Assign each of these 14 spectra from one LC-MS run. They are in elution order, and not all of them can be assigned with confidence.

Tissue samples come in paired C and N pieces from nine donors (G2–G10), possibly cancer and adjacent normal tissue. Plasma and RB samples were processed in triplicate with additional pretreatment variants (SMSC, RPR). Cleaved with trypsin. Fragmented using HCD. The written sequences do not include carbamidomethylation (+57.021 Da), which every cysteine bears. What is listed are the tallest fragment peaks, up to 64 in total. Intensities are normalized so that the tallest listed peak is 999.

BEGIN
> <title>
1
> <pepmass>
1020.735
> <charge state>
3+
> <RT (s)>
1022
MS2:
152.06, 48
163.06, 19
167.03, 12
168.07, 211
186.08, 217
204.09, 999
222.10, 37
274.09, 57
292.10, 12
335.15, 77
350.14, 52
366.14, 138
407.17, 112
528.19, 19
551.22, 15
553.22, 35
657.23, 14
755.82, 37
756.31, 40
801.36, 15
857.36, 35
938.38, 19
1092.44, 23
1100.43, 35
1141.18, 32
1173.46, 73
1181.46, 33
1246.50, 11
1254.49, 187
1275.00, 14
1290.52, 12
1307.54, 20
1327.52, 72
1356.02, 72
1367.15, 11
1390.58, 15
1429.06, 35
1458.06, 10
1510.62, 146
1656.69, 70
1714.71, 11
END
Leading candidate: SNSSMHITDCR with an N-glycan of about 1753 Da, composition not settled
Probability: 0.90
Precursor neutral mass: 3059.183 Da
Labelled peaks: [(168.07, "HexNAc-2H2O"), (186.08, "HexNAc-H2O"), (204.09, "HexNAc"), (335.15, "y2"), (366.14, "HexHexNAc"), (528.19, "Hex2HexNAc"), (551.22, "y4"), (755.82, "Y1++"), (756.31, "Y1++ M+1"), (801.36, "y6"), (857.36, "Y2++"), (938.38, "Y3++"), (1100.43, "Y5++"), (1307.54, "Y0"), (1510.62, "Y1"), (1656.69, "Y1+Fuc")]

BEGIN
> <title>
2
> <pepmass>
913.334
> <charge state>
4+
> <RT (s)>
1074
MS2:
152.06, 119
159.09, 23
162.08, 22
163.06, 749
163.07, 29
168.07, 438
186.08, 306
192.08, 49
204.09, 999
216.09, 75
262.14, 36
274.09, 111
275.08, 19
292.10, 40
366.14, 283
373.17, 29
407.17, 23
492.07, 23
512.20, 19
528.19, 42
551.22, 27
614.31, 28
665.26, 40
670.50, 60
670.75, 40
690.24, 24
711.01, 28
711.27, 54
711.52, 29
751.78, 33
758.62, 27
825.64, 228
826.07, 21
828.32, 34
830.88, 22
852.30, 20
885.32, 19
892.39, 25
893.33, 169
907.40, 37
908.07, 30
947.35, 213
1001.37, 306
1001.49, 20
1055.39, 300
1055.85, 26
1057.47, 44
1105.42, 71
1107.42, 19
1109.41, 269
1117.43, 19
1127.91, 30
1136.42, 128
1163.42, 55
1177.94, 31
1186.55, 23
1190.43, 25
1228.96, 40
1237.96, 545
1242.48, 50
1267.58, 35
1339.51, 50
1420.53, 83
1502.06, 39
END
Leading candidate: WGQNCSCHHGGYYNCEDK plus an N-glycan near 1378 Da; its composition is open
Probability: 0.90
Precursor neutral mass: 3649.307 Da
Labelled peaks: [(159.09, "W immonium"), (168.07, "HexNAc-2H2O"), (186.08, "HexNAc-H2O"), (204.09, "HexNAc"), (262.14, "y2"), (275.08, "internal-NC"), (366.14, "HexHexNAc"), (373.17, "y3-H2O"), (528.19, "Hex2HexNAc"), (551.22, "y4"), (665.26, "y5"), (825.64, "Y1+++"), (828.32, "y6"), (885.32, "y14-NH3++"), (893.33, "Y2+++"), (947.35, "Y3+++"), (1001.37, "Y4+++"), (1055.39, "Y5+++"), (1105.42, "y9"), (1136.42, "Y0++"), (1237.96, "Y1++"), (1242.48, "y10"), (1339.51, "Y2++"), (1420.53, "Y3++")]

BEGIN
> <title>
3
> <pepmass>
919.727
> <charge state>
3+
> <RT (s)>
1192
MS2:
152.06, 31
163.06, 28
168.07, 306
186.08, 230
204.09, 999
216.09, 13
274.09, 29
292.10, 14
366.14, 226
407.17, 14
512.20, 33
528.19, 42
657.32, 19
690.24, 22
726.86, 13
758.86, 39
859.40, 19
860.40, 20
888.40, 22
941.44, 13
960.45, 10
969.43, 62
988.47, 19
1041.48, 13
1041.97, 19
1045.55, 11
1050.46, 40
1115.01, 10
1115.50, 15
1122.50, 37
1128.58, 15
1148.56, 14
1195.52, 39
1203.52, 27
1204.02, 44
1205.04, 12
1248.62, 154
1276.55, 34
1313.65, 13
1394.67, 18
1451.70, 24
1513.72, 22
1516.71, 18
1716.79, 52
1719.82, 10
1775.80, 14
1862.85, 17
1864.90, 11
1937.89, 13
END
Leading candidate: unknown
Precursor neutral mass: 2756.159 Da

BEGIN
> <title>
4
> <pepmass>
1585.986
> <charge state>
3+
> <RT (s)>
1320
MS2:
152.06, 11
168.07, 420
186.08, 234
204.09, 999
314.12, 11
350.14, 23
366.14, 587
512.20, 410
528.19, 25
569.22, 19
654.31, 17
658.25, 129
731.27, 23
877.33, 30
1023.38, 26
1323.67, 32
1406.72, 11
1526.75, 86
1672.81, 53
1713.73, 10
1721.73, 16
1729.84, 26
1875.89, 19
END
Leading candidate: unidentified
Precursor neutral mass: 4754.936 Da

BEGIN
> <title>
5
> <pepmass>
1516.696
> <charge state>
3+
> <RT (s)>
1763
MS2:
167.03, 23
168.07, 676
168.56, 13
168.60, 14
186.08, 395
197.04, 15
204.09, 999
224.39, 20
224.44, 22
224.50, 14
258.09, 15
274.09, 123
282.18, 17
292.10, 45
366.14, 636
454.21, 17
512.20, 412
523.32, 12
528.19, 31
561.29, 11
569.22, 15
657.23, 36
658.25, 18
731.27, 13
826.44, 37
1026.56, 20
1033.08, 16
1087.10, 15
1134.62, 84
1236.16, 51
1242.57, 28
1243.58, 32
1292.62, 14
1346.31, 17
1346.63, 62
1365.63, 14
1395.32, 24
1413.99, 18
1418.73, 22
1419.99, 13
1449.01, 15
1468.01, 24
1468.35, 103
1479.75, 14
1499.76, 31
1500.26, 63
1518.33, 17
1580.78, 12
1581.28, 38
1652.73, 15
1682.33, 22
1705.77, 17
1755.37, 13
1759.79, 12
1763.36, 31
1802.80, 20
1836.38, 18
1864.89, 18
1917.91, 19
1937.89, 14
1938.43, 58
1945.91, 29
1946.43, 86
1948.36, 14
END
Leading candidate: not identified
Precursor neutral mass: 4547.066 Da

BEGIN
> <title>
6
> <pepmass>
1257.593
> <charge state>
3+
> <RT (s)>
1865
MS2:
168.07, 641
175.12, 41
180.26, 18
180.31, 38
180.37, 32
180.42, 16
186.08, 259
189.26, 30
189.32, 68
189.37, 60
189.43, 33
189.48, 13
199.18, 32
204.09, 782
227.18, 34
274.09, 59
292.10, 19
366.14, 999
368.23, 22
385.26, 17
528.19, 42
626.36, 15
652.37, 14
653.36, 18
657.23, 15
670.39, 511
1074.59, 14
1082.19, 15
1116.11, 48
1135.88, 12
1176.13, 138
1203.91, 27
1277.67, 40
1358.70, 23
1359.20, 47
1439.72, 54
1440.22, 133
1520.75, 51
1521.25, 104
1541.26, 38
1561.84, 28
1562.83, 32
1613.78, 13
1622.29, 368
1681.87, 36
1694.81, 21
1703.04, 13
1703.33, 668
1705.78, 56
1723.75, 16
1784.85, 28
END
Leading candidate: IIVPLNNRENISDPTSPLR plus an N-glycan near 1623 Da; its composition is open
Probability: 0.90
Precursor neutral mass: 3769.757 Da
Labelled peaks: [(168.07, "HexNAc-2H2O"), (175.12, "y1"), (186.08, "HexNAc-H2O"), (199.18, "a2"), (204.09, "HexNAc"), (227.18, "b2"), (366.14, "HexHexNAc"), (368.23, "y3-NH3"), (385.26, "y3"), (528.19, "Hex2HexNAc"), (652.37, "y6-H2O"), (653.36, "y6-NH3"), (670.39, "y6"), (1074.59, "Y0++"), (1176.13, "Y1++"), (1277.67, "Y2++"), (1358.70, "Y3++"), (1359.20, "Y3++ M+1"), (1439.72, "Y4++"), (1440.22, "Y4++ M+1"), (1520.75, "Y5++"), (1521.25, "Y5++ M+1")]

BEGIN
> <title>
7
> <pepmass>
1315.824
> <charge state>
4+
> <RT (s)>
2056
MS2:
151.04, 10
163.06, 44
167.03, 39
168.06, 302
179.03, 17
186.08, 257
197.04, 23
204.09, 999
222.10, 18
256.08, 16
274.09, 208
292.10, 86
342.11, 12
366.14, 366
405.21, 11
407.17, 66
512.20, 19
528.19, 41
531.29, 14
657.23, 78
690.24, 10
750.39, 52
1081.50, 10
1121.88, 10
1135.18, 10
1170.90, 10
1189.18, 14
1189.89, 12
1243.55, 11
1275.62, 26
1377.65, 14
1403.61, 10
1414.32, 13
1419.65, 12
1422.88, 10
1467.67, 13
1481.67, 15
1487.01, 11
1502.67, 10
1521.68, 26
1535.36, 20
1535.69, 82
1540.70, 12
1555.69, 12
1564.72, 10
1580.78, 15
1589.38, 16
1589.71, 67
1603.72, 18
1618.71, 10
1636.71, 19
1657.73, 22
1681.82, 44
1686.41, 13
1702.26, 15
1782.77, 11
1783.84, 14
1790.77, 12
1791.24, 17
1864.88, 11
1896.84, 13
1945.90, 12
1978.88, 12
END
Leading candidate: unidentified
Precursor neutral mass: 5259.267 Da

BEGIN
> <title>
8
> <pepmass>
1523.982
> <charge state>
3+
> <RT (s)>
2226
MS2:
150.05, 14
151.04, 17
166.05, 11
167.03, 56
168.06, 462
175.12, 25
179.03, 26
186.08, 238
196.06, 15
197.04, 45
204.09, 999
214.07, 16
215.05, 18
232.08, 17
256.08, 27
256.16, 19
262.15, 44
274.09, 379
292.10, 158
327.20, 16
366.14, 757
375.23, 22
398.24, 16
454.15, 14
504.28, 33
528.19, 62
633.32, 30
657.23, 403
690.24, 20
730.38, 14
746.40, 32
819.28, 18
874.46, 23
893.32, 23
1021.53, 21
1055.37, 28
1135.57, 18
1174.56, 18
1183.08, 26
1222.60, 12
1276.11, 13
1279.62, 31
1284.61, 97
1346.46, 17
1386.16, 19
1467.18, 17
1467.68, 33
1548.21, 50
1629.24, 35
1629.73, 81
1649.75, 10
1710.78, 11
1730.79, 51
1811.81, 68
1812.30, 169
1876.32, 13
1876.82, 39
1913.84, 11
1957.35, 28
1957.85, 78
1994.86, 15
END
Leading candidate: AALAAFNAQNN(HexNAc4Hex5NeuAc2)GSNFQLEEISR
Probability: 0.90
Intensity explained: 82%
Precursor neutral mass: 4568.924 Da
Labelled peaks: [(168.06, "HexNAc-2H2O"), (175.12, "y1"), (186.08, "HexNAc-H2O"), (204.09, "HexNAc"), (256.16, "b3"), (262.15, "y2"), (274.09, "NeuAc-H2O"), (292.10, "NeuAc"), (327.20, "b4"), (366.14, "HexHexNAc"), (375.23, "y3"), (398.24, "b5"), (504.28, "y4"), (528.19, "Hex2HexNAc"), (633.32, "y5"), (657.23, "HexHexNAcNeuAc"), (730.38, "b8"), (746.40, "y6"), (874.46, "y7"), (1021.53, "y8"), (1135.57, "y9"), (1183.08, "Y0++"), (1222.60, "y10"), (1279.62, "y11"), (1284.61, "Y1++"), (1386.16, "Y2++"), (1467.18, "Y3++"), (1467.68, "Y3++ M+1"), (1548.21, "Y4++"), (1629.24, "Y5++"), (1629.73, "Y5++ M+1")]

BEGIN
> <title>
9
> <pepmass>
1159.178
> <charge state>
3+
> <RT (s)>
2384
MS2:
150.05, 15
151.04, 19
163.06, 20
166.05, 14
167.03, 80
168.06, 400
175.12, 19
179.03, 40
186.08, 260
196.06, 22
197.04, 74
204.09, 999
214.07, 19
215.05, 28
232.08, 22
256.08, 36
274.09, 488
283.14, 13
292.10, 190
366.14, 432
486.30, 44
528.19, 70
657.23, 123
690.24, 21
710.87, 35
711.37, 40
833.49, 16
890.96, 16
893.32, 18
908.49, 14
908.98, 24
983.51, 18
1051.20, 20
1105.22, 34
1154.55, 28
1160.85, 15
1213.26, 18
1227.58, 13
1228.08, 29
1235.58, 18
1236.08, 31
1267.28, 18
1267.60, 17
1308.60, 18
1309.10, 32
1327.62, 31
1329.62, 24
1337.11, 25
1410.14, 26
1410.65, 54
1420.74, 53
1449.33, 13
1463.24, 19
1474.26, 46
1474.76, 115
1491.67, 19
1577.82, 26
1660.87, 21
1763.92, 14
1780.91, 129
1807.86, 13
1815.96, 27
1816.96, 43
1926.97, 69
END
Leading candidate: MIEN(HexNAc4Hex4Fuc1NeuAc1)GSLSFLPTLR
Probability: 0.90
Intensity explained: 72%
Precursor neutral mass: 3474.512 Da
Labelled peaks: [(168.06, "HexNAc-2H2O"), (175.12, "y1"), (186.08, "HexNAc-H2O"), (204.09, "HexNAc"), (274.09, "NeuAc-H2O"), (292.10, "NeuAc"), (366.14, "HexHexNAc"), (486.30, "y4"), (528.19, "Hex2HexNAc"), (657.23, "HexHexNAcNeuAc"), (833.49, "y7"), (890.96, "Y1++"), (1154.55, "Y4++"), (1235.58, "Y5++"), (1236.08, "Y5++ M+1"), (1577.82, "Y0"), (1780.91, "Y1"), (1926.97, "Y1+Fuc")]

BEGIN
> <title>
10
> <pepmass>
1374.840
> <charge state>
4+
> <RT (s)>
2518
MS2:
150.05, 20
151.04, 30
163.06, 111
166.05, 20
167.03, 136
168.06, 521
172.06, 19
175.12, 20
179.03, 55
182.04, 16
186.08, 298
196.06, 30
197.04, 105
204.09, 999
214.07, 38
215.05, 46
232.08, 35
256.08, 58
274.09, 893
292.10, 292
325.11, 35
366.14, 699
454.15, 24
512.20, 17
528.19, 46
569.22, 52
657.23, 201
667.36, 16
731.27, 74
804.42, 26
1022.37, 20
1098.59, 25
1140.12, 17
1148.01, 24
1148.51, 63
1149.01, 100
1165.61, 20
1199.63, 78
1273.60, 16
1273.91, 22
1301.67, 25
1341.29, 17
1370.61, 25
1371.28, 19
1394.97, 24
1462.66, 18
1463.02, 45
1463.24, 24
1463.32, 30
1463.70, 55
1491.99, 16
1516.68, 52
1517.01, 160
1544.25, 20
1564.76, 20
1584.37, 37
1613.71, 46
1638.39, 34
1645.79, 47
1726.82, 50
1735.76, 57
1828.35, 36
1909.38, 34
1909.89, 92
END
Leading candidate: LGSFEGLVNLTFIHLQHNR with an N-glycan of about 3301 Da, composition not settled
Probability: 0.90
Precursor neutral mass: 5495.331 Da
Labelled peaks: [(168.06, "HexNAc-2H2O"), (175.12, "y1"), (186.08, "HexNAc-H2O"), (204.09, "HexNAc"), (274.09, "NeuAc-H2O"), (292.10, "NeuAc"), (366.14, "HexHexNAc"), (512.20, "HexHexNAcFuc"), (528.19, "Hex2HexNAc"), (657.23, "HexHexNAcNeuAc"), (667.36, "y5"), (804.42, "y6"), (1165.61, "y9"), (1199.63, "Y1++"), (1463.24, "Y4++"), (1544.25, "Y5++")]

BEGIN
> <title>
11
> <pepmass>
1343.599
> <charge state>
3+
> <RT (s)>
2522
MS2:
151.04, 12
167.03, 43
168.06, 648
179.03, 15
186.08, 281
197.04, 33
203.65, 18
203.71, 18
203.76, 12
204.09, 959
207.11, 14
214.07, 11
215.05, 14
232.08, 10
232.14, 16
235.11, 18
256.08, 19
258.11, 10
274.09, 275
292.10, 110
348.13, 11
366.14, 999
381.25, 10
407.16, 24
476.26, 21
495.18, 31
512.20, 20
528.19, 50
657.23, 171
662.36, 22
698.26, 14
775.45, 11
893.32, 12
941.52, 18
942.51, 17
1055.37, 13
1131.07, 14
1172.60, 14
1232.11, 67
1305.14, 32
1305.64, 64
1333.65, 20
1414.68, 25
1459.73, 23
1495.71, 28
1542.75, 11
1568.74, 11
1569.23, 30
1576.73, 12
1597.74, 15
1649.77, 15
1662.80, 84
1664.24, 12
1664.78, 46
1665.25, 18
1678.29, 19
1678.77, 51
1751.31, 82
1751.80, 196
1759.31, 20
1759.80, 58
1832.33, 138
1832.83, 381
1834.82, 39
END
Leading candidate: AYIQEFQEFSKNISVMLGR carrying about 1769 Da of N-glycan of unsettled composition
Probability: 0.90
Precursor neutral mass: 4027.775 Da
Labelled peaks: [(168.06, "HexNAc-2H2O"), (186.08, "HexNAc-H2O"), (204.09, "HexNAc"), (207.11, "a2"), (232.14, "y2"), (235.11, "b2"), (258.11, "internal-QE"), (366.14, "HexHexNAc"), (476.26, "y4"), (512.20, "HexHexNAcFuc"), (528.19, "Hex2HexNAc"), (662.36, "y6"), (775.45, "y7"), (1232.11, "Y1++"), (1305.14, "Y1+Fuc++"), (1305.64, "Y1+Fuc++ M+1"), (1333.65, "Y2++"), (1414.68, "Y3++"), (1495.71, "Y4++"), (1576.73, "Y5++")]

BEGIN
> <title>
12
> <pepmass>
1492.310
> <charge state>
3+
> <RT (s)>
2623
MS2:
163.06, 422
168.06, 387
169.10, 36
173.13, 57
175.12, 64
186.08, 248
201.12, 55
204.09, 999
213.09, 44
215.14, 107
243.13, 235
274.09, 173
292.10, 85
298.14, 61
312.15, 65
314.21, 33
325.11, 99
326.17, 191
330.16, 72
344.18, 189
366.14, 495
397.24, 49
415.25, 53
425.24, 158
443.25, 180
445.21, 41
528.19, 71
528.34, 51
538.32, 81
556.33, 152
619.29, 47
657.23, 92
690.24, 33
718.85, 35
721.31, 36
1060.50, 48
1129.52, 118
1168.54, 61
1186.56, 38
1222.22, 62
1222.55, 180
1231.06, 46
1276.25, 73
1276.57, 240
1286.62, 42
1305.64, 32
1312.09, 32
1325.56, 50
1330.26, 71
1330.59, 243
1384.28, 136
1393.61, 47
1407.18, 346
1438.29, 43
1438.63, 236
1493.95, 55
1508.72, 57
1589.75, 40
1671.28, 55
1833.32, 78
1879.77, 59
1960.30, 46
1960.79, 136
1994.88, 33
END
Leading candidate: IETVLPAEFFEVLSSSQNGSYHR with an N-glycan of about 1865 Da, composition not settled
Probability: 0.90
Precursor neutral mass: 4473.908 Da
Labelled peaks: [(168.06, "HexNAc-2H2O"), (169.10, "internal-PA"), (173.13, "internal-TV-CO"), (175.12, "y1"), (186.08, "HexNAc-H2O"), (201.12, "internal-TV"), (204.09, "HexNAc"), (215.14, "a2"), (243.13, "b2"), (298.14, "internal-PAE"), (312.15, "internal-ETV-H2O"), (314.21, "internal-TVL"), (326.17, "b3-H2O"), (330.16, "internal-ETV"), (344.18, "b3"), (366.14, "HexHexNAc"), (415.25, "a4"), (425.24, "b4-H2O"), (443.25, "b4"), (445.21, "internal-PAEF"), (528.19, "Hex2HexNAc"), (528.34, "a5"), (538.32, "b5-H2O"), (556.33, "b5"), (619.29, "y5"), (721.31, "internal-PAEFFE"), (1305.64, "Y0++"), (1407.18, "Y1++"), (1508.72, "Y2++"), (1589.75, "Y3++")]

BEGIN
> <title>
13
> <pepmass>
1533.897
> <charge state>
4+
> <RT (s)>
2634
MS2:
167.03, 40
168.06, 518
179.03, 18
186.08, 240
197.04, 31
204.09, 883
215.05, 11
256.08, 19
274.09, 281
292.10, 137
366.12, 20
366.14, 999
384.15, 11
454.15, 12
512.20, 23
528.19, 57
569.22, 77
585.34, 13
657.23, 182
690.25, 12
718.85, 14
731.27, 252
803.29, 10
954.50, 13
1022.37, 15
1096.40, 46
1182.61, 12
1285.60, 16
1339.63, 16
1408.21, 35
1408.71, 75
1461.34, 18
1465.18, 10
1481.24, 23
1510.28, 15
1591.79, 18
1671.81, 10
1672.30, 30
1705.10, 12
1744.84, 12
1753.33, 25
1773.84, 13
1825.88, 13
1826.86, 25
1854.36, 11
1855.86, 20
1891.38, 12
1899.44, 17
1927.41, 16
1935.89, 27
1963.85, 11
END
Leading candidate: no confident match
Precursor neutral mass: 6131.559 Da

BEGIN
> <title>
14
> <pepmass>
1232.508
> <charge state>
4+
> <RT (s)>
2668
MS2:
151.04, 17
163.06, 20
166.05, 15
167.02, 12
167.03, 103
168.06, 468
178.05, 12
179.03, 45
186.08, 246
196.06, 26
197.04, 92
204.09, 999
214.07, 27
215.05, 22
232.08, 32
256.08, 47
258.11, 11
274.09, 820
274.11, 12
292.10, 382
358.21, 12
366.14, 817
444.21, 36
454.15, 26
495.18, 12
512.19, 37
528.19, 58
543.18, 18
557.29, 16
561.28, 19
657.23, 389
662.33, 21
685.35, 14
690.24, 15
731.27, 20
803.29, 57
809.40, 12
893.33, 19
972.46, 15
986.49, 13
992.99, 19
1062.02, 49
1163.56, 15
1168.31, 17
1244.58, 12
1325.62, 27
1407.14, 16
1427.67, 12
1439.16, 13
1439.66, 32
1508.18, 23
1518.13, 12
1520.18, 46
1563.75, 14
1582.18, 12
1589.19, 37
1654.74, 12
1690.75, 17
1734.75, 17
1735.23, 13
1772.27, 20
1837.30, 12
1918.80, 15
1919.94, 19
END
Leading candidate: SVQEIQATFFYFTPN(HexNAc5Hex6Fuc1NeuAc3)K
Probability: 0.90
Intensity explained: 80%
Precursor neutral mass: 4926.003 Da
Labelled peaks: [(168.06, "HexNAc-2H2O"), (186.08, "HexNAc-H2O"), (204.09, "HexNAc"), (274.09, "NeuAc-H2O"), (292.10, "NeuAc"), (358.21, "y3"), (366.14, "HexHexNAc"), (444.21, "b4"), (512.19, "HexHexNAcFuc"), (528.19, "Hex2HexNAc"), (557.29, "b5"), (657.23, "HexHexNAcNeuAc"), (685.35, "b6"), (986.49, "b9-H2O"), (1062.02, "Y1++"), (1163.56, "Y2++"), (1244.58, "Y3++"), (1325.62, "Y4++"), (1919.94, "Y0")]